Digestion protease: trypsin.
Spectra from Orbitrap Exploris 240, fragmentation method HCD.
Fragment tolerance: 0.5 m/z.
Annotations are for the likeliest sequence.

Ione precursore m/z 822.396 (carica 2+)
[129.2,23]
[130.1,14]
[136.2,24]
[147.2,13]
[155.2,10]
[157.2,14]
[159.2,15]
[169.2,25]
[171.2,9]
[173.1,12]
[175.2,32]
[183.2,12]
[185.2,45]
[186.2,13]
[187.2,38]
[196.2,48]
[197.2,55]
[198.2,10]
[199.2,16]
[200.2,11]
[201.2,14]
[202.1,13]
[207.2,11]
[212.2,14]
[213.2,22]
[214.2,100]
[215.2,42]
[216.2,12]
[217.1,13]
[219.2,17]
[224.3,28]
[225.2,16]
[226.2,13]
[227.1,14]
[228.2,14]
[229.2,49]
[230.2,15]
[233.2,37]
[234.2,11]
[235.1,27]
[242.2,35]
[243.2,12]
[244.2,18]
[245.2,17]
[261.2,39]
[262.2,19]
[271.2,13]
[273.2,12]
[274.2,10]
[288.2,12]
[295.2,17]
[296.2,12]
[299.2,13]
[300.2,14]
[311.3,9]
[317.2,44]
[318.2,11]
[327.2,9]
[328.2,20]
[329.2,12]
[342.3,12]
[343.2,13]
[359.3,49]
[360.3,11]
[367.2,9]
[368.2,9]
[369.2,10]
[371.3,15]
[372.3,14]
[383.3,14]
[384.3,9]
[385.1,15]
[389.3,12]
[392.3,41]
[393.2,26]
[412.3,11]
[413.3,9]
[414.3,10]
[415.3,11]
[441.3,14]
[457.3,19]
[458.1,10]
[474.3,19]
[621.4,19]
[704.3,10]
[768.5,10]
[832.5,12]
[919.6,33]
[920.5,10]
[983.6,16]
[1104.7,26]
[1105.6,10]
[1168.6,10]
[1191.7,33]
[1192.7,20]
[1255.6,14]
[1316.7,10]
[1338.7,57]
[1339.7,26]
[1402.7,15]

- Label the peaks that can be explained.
  y1 +R	175.2
y2 +L	288.2
y3 +A	359.3
y4 +D	474.3
y5 +F	621.4
y6 +M[Oxidation]	768.5
y8 +SQ	983.6
y10 +GQ	1168.6
y11 +S	1255.6
y12 +F	1402.7
b2 +QI	242.2
b3 +F	389.3
y1-H2O	157.2
y2-NH3	271.2
y3-NH3	342.3
y4-NH3	457.3
b2-H2O	224.3
b3-H2O	371.3
a2	214.2
y3 M+1	360.3

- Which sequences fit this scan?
  QIFSGQSQM[Oxidation]FDALR (secure, 99%)

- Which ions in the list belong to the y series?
  y1, y2, y3, y4, y5, y6, y8, y10, y11 and y12.

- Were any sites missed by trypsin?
  No site was missed.